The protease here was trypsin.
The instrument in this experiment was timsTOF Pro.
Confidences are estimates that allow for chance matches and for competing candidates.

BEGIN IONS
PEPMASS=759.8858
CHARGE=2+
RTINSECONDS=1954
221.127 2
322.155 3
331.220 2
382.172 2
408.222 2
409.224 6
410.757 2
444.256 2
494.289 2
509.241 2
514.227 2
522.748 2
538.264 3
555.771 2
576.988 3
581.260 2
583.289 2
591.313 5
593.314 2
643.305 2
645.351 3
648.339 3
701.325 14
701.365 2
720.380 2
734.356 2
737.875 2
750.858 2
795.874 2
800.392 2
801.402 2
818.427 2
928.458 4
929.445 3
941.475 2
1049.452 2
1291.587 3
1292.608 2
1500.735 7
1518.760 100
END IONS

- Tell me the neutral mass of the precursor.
  1517.757 Da = 2 × (m/z − 1.00728).

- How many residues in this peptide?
  It has 12 residues.

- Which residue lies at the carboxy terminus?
  R, arginine.

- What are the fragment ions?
  409.224: y3
538.264: y4
701.325: y5
800.392: y6
928.458: y7
1291.587: y10
591.313: b5
818.427: b7
555.771: b9^2
701.365: b6-H2O
801.402: b7-NH3
1518.760: p

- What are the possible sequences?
  1. KVTFDQVYEAYR: 0.99

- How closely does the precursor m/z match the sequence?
  m/z (calc) = 759.8830; error = +3.7 ppm.

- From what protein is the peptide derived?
  Methionine synthase (CCNA_02222, A0A0H3CBH9), residues 160 to 171.

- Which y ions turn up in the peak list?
  y3, y4, y5, y6, y7 and y10.